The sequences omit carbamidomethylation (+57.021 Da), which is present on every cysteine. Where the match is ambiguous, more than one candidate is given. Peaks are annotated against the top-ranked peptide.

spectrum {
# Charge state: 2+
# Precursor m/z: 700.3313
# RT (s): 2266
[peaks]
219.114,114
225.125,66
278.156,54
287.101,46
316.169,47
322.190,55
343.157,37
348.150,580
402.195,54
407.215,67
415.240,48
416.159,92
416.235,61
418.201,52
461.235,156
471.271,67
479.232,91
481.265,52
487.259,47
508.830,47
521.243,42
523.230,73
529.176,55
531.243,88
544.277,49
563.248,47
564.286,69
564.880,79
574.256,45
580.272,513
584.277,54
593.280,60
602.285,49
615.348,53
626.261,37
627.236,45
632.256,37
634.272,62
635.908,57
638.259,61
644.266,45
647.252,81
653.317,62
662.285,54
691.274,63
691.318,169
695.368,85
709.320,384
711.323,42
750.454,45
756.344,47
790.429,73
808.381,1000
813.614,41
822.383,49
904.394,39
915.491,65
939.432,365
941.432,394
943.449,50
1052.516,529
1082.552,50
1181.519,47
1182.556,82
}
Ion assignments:
* 219.114 = b2
* 278.156 = y2
* 348.150 = b3
* 461.235 = b4
* 479.232 = y4
* 521.243 = internal FELM
* 563.248 = y5-NH3
* 580.272 = y5
* 691.318 = precursor-H2O++
* 709.320 = y6
* 808.381 = y7
* 939.432 = y8
* 1052.516 = y9
Potential peptides:
#1 AFELMVETNSMK [99%]
Molecular formula: C60H98N14O20S2
Theoretical neutral mass: 1398.6523 Da
Mass error: -3.1 ppm
Explained intensity: 56%
Bond coverage: 8 of 11
Taxon: Caulobacter vibrioides
Precursor neutral mass: 1398.648 Da
Order not shown by the fragments: A1-F2, N9-S10, M11-K12

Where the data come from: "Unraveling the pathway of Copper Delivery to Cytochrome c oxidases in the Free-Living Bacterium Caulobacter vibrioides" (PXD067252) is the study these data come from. Sample: Caulobacter vibrioides NA1000. Experimental condition: strain: NA1000; material: whole cells. The proteins were cleaved with trypsin. Analysis was carried out on timsTOF Pro.